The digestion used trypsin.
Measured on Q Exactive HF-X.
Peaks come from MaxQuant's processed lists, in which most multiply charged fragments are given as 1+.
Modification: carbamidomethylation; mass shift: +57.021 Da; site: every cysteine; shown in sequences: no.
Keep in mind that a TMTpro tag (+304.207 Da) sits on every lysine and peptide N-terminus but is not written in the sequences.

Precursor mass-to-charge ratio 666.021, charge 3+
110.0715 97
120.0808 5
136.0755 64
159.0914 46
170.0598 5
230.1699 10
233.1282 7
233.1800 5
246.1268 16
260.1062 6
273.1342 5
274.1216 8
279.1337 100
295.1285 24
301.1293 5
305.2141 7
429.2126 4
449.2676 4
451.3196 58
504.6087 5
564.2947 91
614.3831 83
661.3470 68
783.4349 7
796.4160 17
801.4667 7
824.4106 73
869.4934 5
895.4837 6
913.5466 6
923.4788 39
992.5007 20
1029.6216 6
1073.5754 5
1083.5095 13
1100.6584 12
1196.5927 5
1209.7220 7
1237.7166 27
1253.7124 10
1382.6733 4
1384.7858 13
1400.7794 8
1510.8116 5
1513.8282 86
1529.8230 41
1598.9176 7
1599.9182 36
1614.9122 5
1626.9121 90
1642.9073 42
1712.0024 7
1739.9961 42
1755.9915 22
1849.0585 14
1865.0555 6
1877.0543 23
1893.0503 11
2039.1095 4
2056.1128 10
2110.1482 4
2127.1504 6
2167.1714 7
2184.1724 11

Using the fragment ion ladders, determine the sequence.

With a charge of 3+, the precursor at m/z 666.021 amounts to 1995.041 Da as a neutral molecule.

y ladder as read from the C-terminus, with water plus a proton (19.018) as the base:
y1 451.3196: +432.3018 = K(+304.21)
y2 614.3831: +163.0635 = Y
y4 913.5466: +299.1635 = perhaps L/I + W (order unknown)
y5 1073.5754: +160.0288 = C(+57.02)
Gap from the last y ion to MH+: 922.47 = an unassigned stretch

b series, read from the N-terminus, starting from a proton (1.007):
b2 449.2676: +448.2603 = perhaps G + S, after taking off the terminal +304.21 (order unknown)
b3 564.2947: +115.0271 = D
b4 661.3470: +97.0523 = P
b5 824.4106: +163.0636 = Y
b6 923.4788: +99.0682 = V
b7 1083.5095: +160.0307 = C(+57.02)
b8 1196.5927: +113.0832 = L/I
b9 1382.6733: +186.0806 = W
From the final b ion to the whole peptide (MH+ minus water): 595.36 = perhaps K(+304.21) + Y (order unknown)

These singly charged ions give only part of the sequence: [448.2603 Da]DPYVCLWYK. Read L as L or I.

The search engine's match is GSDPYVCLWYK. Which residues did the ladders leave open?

448.2603 = (+304.21)-GS (calculated 448.261)
Total: 1995.042 Da calculated, 1995.041 Da from the precursor.

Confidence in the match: 99%
Identified fragments: 136.08 = immonium Y, 159.09 = immonium W, 305.21 = cleaved tag, 449.27 = b2, 451.32 = y1, 564.29 = b3, 614.38 = y2, 661.35 = b4, 783.43 = y3-17, 796.42 = a5, 824.41 = b5, 895.48 = a6, 913.55 = y4, 923.48 = b6, 1073.58 = y5, 1083.51 = b7, 1196.59 = b8, 1382.67 = b9